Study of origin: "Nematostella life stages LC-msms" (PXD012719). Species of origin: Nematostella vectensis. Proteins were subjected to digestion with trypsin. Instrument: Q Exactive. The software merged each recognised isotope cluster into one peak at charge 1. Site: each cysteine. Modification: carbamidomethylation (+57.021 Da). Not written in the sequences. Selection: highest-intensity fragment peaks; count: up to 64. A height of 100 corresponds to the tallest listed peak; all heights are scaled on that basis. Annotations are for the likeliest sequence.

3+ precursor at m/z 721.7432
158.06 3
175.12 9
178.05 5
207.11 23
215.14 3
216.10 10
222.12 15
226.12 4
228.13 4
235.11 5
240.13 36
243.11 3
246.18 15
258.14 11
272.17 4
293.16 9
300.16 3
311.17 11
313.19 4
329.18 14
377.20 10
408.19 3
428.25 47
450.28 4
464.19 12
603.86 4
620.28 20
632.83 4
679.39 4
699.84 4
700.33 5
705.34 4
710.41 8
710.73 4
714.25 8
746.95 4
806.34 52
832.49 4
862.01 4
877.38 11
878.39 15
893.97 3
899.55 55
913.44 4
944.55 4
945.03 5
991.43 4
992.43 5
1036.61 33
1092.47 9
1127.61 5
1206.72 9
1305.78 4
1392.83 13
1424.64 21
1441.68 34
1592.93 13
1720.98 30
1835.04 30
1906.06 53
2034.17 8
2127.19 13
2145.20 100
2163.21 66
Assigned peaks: 246.18 y2, 899.55 y8, 450.28 y8++, 1036.61 y9, 1206.72 y11, 603.86 y11++, 1305.78 y12, 1392.83 y13, 1592.93 y15, 832.49 y16++, 1720.98 y17, 1835.04 y18, 1906.06 y19, 2034.17 y20, 258.14 b2, 329.18 b3, 1127.61 b12, 632.83 b13++, 945.03 y19-NH3++, 240.13 b2-H2O, 311.17 b3-H2O, 377.20 b8-H2O++, 893.97 b18-H2O++, 2163.21 precursor, 243.11 int(ANG), 313.19 int(PSK)
Proposed peptides:
  EKANGATVSVGIHPSKVEIVK (0.99)
Elemental formula: C95H163N27O30 | Error: +0.9 ppm | Explained intensity: 47% | Stretches of unproven order: T7-V8, G11-I12, P14-I19, V20-K21